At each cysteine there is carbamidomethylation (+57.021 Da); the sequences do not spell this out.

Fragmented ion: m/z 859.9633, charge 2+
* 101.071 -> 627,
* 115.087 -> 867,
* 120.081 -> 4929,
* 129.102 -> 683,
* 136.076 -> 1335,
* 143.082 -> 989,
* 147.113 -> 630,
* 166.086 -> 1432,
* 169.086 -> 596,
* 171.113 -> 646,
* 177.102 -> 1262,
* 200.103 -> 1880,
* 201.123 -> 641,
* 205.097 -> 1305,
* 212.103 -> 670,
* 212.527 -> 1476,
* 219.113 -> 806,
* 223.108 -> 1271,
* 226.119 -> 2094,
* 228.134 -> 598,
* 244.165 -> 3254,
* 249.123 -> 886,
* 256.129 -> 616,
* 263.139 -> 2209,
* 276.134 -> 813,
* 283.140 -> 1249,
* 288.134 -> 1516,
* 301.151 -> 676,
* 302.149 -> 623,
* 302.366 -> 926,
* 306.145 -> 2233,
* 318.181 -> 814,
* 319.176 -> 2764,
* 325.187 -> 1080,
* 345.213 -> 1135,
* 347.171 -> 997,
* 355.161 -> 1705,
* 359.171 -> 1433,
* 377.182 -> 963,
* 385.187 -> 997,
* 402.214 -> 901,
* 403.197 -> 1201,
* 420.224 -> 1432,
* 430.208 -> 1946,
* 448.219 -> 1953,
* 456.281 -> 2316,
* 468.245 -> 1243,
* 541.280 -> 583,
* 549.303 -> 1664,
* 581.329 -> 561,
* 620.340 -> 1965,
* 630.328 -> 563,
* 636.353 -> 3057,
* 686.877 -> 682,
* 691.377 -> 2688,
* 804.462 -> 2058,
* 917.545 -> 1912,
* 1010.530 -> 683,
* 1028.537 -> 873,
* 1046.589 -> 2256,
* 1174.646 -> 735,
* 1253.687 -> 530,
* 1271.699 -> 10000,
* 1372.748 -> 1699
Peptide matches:
- AAGFTPQELLAAGFTPK | 0.99
Mods: none | Monoisotopic mass: 1717.9039 Da | Precursor error: +4.7 ppm | Explained intensity: 74% | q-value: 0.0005 | Neutral mass: 1717.912 Da | Specificity: one end was not made by the enzyme | Residues whose order the peaks leave open: G13-F14
Fragment ions: Q immonium = 101.071; a2 = 115.087; F immonium = 120.081; y1-H2O = 129.102; b2 = 143.082; y1 = 147.113; internal GF-CO = 177.102; b3 = 200.103; internal GF = 205.097; internal PQ = 226.119; y2 = 244.165; internal FT = 249.123; internal AGF = 276.134; internal GFT-H2O = 288.134; internal GFT = 306.145; a4 = 319.176; y3 = 345.213; b4 = 347.171; internal PQE = 355.161; internal AGFT = 377.182; internal GFTP = 403.197; a5 = 420.224; b5-H2O = 430.208; b5 = 448.219; internal PQEL = 468.245; y5 = 549.303; internal PQELL = 581.329; y6 = 620.340; y12²⁺ = 636.353; y13²⁺ = 686.877; y7 = 691.377; y8 = 804.462; y9 = 917.545; b10-H2O = 1010.530; b10 = 1028.537; y10 = 1046.589; y11 = 1174.646; y12-H2O = 1253.687; y12 = 1271.699; y13 = 1372.748

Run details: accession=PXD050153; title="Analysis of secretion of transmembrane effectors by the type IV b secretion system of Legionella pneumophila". Material from Legionella pneumophila was analysed. Protease for the digest: trypsin. Fragmentation: HCD; instrument: Q Exactive.